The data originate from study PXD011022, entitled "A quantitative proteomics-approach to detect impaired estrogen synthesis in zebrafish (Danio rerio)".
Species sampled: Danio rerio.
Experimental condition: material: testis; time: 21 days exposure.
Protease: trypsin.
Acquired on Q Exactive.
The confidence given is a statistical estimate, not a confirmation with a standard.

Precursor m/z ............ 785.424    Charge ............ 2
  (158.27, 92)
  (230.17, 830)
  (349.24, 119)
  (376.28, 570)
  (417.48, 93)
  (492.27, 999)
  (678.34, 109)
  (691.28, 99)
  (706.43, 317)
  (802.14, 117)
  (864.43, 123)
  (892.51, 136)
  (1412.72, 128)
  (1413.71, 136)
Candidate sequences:
1) (+229.16)-FDWWGSSVK(+229.16), almost certain
Chemical formula: C70[13C]8H110N14[15N]2O18 | Explained intensity: 83% | Cleavages seen: 4 of 8 | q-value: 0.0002 | Source protein: Elastase 3 like isoform X1 (ela3l, A0A8M9QDY3) | Position in protein: 189-197 | Taxon: Danio rerio | Precursor neutral mass: 1568.833 Da | Order not shown by the fragments: F1-D2, G5-V8
Marked peaks: intact tag = 230.17; a1 = 349.24; y1 = 376.28; b2 = 492.27; b3 = 678.34; y5 = 706.43; b4 = 864.43; y6 = 892.51